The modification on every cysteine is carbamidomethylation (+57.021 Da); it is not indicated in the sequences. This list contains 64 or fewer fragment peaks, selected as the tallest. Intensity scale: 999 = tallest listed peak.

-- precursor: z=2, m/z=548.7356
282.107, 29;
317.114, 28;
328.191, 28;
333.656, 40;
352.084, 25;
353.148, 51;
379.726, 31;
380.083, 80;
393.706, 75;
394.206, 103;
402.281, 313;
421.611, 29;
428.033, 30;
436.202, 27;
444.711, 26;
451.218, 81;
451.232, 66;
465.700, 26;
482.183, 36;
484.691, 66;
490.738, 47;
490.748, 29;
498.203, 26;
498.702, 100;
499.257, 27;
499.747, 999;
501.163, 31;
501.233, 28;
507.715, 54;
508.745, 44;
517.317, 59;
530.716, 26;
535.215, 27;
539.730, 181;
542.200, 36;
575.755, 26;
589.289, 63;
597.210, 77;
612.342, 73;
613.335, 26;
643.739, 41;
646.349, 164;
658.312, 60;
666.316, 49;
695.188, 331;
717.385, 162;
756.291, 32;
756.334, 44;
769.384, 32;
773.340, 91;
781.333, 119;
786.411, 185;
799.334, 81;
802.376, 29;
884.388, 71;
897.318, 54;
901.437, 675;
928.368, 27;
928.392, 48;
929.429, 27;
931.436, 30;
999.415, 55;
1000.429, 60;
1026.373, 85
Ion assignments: y3 = 402.281 | y5 = 646.349 | y6 = 717.385 | y7 = 884.388 | y8 = 999.415 | b3 = 380.083 | b6 = 695.188 | y7-H3PO4 = 786.411 | y7-H3PO4^2 = 393.706 | y8-H3PO4 = 901.437 | y8-H3PO4^2 = 451.218 | b3-H3PO4 = 282.107 | b4-H3PO4 = 353.148 | b5-H3PO4 = 482.183 | b6-H3PO4 = 597.210 | a3 = 352.084 | precursor-H3PO4^2 = 499.747 | precursor-H2O^2 = 539.730
ID: PDS(ph)AEDVRK
Reliability: confident, 99%
Other candidates: none close
PTMs: phosphorylation on S3 | Calculated mass: 1095.4598 Da | Precursor mass error: -2.8 ppm | Explained intensity: 63% | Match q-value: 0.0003 | Specificity: one end was not made by the enzyme | Order not shown by the fragments: E5-D6, V7-K9

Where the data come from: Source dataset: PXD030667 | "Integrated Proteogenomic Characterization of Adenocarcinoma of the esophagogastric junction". Species sampled: Homo sapiens. Proteins were cut into peptides with trypsin. MS used: autoflex.